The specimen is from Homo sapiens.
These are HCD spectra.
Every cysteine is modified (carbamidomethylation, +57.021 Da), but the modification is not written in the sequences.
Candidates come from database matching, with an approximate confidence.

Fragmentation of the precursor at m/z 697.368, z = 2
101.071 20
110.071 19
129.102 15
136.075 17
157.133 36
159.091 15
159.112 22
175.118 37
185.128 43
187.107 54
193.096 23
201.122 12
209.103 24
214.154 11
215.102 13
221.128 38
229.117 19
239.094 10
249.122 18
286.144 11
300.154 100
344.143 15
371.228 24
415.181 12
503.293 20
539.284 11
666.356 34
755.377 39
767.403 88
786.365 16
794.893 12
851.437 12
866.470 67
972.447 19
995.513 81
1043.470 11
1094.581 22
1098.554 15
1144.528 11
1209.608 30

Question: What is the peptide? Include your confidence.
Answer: LADVEVTYTVQR [0.99]

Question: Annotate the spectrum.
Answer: immonium Q (101.071), immonium Y (136.075), a2 (157.133), y1 (175.118), b2 (185.128), DV-CO internal (187.107), VT internal (201.122), DV internal (215.102), VE internal (229.117), b3 (300.154), DVE internal (344.143), ADVE internal (415.181), y4 (503.293), y9-NH3++ (539.284), y5 (666.356), y6 (767.403), y7 (866.470), y8 (995.513), y9 (1094.581), y10 (1209.608)

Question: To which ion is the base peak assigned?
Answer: m/z 300.154, ion b3, the first 3 residues (LAD), charge 1+.